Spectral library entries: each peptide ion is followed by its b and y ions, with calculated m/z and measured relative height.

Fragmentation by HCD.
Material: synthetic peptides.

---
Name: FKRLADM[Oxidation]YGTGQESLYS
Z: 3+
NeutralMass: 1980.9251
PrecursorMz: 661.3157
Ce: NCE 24
mz: [106.05, 269.11, 276.17, 521.26, 549.77, 600.30, 616.39, 628.81, 692.84, 731.42, 757.36, 783.35, 800.87, 857.42, 938.95]
y: [4, 42, 1, 1, 2, 4, 1, 3, 15, 5, 20, 3, 44, 100, 17]
ion: ["y1", "y2", "b2", "b8++", "b9++", "b10++", "b5", "b11++", "b12++", "b6", "b13++", "y7", "b14++", "b15++", "b16++"]

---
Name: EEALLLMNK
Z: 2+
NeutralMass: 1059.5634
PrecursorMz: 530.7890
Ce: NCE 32
mz: [147.11, 259.09, 261.16, 330.13, 392.20, 505.28, 618.36, 731.45, 802.49]
y: [37, 27, 54, 16, 59, 98, 100, 37, 46]
ion: ["y1", "b2", "y2", "b3", "y3", "y4", "y5", "y6", "y7"]

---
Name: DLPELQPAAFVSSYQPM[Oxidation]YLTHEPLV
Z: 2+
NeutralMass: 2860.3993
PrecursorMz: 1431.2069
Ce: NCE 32
mz: [229.12, 231.17, 326.17, 328.22, 455.21, 457.27, 568.30, 594.32, 695.37, 696.36, 793.41, 808.46, 864.45, 935.48, 971.52, 1082.55, 1083.53, 1181.62, 1215.61, 1343.67]
y: [9, 5, 18, 21, 100, 3, 80, 20, 18, 50, 3, 11, 5, 16, 7, 6, 13, 4, 37, 4]
ion: ["b2", "y2", "b3", "y3", "b4", "y4", "b5", "y5", "y6", "b6", "b7", "y7", "b8", "b9", "y8", "b10", "y19++", "b11", "y10", "y11"]